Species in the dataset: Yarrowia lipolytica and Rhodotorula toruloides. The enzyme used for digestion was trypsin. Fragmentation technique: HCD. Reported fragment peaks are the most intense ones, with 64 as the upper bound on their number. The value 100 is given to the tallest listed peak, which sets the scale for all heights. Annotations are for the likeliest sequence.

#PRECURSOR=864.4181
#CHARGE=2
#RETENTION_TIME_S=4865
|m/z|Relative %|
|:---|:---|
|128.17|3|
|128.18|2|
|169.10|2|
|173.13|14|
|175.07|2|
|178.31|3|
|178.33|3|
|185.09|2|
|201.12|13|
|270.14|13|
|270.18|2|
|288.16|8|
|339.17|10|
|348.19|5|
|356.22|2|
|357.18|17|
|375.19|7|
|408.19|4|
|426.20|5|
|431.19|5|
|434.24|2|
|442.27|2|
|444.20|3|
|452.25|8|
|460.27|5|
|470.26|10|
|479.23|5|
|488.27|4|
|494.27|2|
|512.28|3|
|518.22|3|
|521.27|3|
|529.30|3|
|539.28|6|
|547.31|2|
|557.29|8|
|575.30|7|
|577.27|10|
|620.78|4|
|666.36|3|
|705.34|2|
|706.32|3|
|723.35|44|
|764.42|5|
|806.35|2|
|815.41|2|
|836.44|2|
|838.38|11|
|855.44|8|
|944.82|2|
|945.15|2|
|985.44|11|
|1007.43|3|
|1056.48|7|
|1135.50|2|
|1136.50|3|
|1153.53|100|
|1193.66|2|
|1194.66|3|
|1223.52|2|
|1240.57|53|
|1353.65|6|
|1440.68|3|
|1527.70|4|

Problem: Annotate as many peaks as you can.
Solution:
169.10  internal PA
173.13  a2
175.07  internal SS
185.09  internal SP
201.12  b2
270.14  b3-18
288.16  b3
348.19  y3
357.18  b4-18
375.19  b4
431.19  internal PAFD
460.27  a5
470.26  b5-18
479.23  y4
488.27  b5
547.31  a6
557.29  b6-18
575.30  b6
577.27  y10(2+)
620.78  y11(2+)
705.34  y6-18
706.32  y6-17
723.35  y6
838.38  y7
985.44  y8
1056.48  y9
1136.50  y10-17
1153.53  y10
1240.57  y11
1353.65  y12
1440.68  y13

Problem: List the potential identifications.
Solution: SLSSLSPAFDPFMNSK
Probability: 0.99
Also possible: -

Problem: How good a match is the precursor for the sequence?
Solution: Since the calculated m/z is 864.4191, the error works out to -1.1 ppm.

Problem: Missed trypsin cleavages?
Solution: No site was missed.